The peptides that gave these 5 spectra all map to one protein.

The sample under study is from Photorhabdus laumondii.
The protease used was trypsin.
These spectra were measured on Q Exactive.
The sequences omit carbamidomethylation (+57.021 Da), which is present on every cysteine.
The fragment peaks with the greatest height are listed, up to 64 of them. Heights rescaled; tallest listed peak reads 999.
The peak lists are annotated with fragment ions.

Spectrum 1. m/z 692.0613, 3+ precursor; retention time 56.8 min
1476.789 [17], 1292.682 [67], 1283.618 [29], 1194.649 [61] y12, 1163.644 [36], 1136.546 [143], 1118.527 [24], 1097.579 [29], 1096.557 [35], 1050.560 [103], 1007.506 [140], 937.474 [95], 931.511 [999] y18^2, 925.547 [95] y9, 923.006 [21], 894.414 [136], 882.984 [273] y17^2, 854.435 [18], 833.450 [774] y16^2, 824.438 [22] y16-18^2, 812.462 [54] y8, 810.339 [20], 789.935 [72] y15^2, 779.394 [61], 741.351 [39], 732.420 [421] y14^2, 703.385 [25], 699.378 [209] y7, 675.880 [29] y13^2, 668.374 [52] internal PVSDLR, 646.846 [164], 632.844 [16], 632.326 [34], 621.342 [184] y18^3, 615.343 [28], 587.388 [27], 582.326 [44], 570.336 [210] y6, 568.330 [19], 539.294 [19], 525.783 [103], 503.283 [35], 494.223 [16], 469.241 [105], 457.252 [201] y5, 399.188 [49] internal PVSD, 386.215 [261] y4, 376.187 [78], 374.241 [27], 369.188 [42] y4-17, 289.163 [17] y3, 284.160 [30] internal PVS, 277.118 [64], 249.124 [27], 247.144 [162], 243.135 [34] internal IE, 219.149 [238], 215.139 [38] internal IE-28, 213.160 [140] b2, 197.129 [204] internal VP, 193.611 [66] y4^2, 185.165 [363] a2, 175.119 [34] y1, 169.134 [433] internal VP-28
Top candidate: IVPVSDLRPGDIIEIAPGGR
Confidence in the match: firm, 99%

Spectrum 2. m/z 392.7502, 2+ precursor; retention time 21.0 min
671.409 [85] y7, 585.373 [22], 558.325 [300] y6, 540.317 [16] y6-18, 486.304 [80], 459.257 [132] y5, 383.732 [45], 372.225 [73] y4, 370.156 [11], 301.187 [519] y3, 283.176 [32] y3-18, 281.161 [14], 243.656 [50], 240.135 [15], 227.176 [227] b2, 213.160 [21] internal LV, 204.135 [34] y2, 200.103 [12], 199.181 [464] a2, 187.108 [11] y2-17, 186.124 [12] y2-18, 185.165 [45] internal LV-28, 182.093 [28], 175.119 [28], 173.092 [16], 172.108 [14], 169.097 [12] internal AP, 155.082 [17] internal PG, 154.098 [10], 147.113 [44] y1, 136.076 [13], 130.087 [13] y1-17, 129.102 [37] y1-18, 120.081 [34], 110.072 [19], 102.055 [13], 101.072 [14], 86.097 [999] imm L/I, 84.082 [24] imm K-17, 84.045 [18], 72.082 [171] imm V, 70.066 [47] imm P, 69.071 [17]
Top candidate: ILVSAPGK
Confidence in the match: firm, 99%

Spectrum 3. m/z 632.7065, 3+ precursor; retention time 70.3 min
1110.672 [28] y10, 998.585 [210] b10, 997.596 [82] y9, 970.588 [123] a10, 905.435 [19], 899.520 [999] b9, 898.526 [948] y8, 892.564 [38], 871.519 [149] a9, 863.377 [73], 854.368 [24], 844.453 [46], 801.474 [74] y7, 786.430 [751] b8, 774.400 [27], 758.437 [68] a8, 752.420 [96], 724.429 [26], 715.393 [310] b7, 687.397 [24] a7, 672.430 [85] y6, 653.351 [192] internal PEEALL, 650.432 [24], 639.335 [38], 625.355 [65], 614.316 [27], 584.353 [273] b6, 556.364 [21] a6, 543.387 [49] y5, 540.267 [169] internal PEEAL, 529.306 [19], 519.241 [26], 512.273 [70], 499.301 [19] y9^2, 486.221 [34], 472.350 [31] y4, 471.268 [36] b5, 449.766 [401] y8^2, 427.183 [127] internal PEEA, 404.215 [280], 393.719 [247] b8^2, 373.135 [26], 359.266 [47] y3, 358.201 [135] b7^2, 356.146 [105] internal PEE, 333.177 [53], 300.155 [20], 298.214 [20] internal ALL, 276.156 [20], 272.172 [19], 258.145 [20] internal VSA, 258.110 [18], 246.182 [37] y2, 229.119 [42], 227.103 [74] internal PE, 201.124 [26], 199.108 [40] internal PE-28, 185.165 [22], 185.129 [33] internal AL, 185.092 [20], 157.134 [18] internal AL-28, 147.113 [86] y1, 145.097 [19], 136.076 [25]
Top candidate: RGVSALMALVPEEALLVK
Confidence in the match: firm, 99%

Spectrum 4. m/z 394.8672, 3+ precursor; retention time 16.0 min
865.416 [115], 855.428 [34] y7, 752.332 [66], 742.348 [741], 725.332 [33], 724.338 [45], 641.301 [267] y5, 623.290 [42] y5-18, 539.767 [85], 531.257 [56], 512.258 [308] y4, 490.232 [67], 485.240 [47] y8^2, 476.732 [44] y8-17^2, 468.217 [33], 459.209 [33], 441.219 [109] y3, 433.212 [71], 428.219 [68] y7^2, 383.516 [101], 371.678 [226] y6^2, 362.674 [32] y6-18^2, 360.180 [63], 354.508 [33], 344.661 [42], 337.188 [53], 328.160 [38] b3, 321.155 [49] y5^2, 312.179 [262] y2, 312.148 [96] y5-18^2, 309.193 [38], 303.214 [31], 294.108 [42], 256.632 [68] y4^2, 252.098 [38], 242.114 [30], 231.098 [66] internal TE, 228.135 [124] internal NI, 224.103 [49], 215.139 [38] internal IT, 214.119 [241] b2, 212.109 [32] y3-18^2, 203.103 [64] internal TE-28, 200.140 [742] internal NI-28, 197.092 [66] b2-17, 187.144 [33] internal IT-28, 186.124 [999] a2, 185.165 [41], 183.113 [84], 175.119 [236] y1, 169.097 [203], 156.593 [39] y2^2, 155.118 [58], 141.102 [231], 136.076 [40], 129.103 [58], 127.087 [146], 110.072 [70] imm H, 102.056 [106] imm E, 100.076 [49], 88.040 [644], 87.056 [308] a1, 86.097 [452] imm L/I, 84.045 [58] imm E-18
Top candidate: NVNITEAEHR
Confidence in the match: firm, 99%

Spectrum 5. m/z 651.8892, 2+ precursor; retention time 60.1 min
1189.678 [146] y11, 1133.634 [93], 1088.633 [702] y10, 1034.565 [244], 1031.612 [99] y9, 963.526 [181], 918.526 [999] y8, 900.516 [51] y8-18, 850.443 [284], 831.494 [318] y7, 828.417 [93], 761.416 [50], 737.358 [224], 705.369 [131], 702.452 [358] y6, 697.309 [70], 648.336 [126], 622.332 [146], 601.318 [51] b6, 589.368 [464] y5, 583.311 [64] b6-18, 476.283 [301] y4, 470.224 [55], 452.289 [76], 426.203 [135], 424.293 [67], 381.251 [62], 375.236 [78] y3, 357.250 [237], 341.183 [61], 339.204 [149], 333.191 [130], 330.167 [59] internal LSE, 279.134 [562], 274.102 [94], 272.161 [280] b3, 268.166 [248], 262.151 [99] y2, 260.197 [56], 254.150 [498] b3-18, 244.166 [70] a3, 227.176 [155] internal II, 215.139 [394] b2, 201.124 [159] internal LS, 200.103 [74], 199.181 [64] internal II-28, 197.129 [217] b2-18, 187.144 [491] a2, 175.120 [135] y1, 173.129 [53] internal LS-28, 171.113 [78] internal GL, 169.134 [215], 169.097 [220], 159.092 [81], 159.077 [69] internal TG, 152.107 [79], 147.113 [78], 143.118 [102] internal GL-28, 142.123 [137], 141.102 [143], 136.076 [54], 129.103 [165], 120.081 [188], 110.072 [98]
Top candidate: LTGLSEIITLSR
Confidence in the match: good, 90%

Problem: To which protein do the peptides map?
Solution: P-type Zn(2+) transporter (GPY51_18975, A0A6L9JVT8).

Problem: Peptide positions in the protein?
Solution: RGVSALMALVPEEALLVK (249-266), IVPVSDLRPGDIIEIAPGGR (272-291), NVNITEAEHR (512-521), ILVSAPGK (538-545), LTGLSEIITLSR (692-703).

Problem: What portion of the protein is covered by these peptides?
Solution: Residue count: 68 covered of 761 total (9%).